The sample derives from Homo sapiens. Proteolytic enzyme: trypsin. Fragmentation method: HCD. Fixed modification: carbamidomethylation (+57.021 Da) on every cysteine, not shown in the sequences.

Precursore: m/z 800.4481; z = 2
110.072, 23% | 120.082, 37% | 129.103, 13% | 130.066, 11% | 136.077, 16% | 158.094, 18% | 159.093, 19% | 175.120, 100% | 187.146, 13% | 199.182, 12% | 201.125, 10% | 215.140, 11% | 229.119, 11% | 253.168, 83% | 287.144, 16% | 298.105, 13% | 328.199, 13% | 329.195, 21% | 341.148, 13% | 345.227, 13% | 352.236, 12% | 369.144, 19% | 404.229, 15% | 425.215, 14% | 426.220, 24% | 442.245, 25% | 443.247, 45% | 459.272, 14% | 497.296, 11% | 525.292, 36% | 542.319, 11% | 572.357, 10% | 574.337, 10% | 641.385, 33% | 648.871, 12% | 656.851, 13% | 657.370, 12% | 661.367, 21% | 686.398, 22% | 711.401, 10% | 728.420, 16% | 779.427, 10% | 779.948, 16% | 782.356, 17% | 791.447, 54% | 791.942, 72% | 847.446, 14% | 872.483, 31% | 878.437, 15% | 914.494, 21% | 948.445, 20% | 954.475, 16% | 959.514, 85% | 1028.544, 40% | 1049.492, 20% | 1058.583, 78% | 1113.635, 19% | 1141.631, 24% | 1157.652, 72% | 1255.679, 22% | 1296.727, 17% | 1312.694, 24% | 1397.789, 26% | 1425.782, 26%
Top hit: (+42.01)-MLRVVSWNINGIR
Certainty: very strong
Other candidates: none
Mods: acetylation on the N-terminus | Mass error: +6.3 ppm | Bonds covered: 11 of 12 | Protein match: DNA-(apurinic or apyrimidinic site) endonuclease 2 (APEX2, Q9UBZ4) | Location: 1-13 | Organism: Homo sapiens
Peak assignments:
110.072, 23% (n/a) | 120.082, 37% (n/a) | 129.103, 13% (n/a) | 130.066, 11% (n/a) | 136.077, 16% (n/a) | 158.094, 18% (y1-NH3) | 159.093, 19% (imm(W)) | 175.120, 100% (y1) | 187.146, 13% (n/a) | 199.182, 12% (n/a) | 201.125, 10% (n/a) | 215.140, 11% (n/a) | 229.119, 11% (n/a) | 253.168, 83% (n/a) | 287.144, 16% (b2) | 298.105, 13% (n/a) | 328.199, 13% (y3-NH3) | 329.195, 21% (n/a) | 341.148, 13% (n/a) | 345.227, 13% (y3) | 352.236, 12% (n/a) | 369.144, 19% (n/a) | 404.229, 15% (n/a) | 425.215, 14% (n/a) | 426.220, 24% (b3-NH3) | 442.245, 25% (y4-NH3) | 443.247, 45% (b3) | 459.272, 14% (y4) | 497.296, 11% (n/a) | 525.292, 36% (b4-NH3) | 542.319, 11% (b4) | 572.357, 10% (y5) | 574.337, 10% (n/a) | 641.385, 33% (b5) | 648.871, 12% (y11-NH3^2+) | 656.851, 13% (b11^2+) | 657.370, 12% (n/a) | 661.367, 21% (n/a) | 686.398, 22% (y6) | 711.401, 10% (n/a) | 728.420, 16% (b6) | 779.427, 10% (n/a) | 779.948, 16% (n/a) | 782.356, 17% (n/a) | 791.447, 54% (precursor-H2O^2+) | 791.942, 72% (precursor-NH3^2+) | 847.446, 14% (n/a) | 872.483, 31% (y7) | 878.437, 15% (n/a) | 914.494, 21% (b7) | 948.445, 20% (n/a) | 954.475, 16% (n/a) | 959.514, 85% (y8) | 1028.544, 40% (b8) | 1049.492, 20% (n/a) | 1058.583, 78% (y9) | 1113.635, 19% (a9) | 1141.631, 24% (b9) | 1157.652, 72% (y10) | 1255.679, 22% (b10) | 1296.727, 17% (y11-NH3) | 1312.694, 24% (b11) | 1397.789, 26% (a12) | 1425.782, 26% (b12)